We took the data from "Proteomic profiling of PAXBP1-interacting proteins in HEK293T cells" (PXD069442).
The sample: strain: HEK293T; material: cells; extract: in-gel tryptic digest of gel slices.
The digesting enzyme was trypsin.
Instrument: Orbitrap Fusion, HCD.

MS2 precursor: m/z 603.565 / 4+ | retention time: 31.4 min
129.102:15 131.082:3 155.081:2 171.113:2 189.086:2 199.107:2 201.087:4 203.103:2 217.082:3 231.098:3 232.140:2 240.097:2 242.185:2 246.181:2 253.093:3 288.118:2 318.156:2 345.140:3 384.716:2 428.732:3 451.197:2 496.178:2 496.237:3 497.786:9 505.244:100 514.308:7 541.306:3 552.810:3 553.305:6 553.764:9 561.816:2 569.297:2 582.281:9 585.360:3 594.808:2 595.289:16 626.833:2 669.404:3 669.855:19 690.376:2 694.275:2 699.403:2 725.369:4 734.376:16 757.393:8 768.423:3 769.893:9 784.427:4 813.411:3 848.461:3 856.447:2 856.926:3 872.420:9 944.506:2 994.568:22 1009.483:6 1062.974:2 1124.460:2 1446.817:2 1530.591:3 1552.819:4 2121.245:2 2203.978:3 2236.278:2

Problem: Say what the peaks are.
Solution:
- y2, 246.181
- y5, 541.306
- y6, 669.404
- y7, 784.427
- y9, 994.568
- y9 2+, 497.786
- y10 2+, 561.816
- y12 2+, 669.855
- y13 2+, 734.376
- y14 2+, 769.893
- y15 2+, 813.411
- y16 2+, 856.926
- b2, 242.185
- b5, 585.360
- b6, 699.403
- b9, 944.506
- y1-H2O, 129.102
- y10-H2O 2+, 552.810
- y10-NH3 2+, 553.305
- y13-H2O 2+, 725.369
- b7-H2O, 768.423
- b7-H2O 2+, 384.716
- b8-NH3, 856.447
- internal SAE, 288.118
- internal SEQ, 345.140

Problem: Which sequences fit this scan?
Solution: {"IKTELNSSAESEQPLDKTGHVK": 0.99}

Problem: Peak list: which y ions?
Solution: y2, y5, y6, y7, y9, y10, y12, y13, y14, y15 and y16.

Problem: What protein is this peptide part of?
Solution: PAX3- and PAX7-binding protein 1 (PAXBP1, Q9Y5B6), residues 148 to 169.

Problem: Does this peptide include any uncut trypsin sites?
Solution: The missed-cleavage count is 2, with no cut after K2 and K17.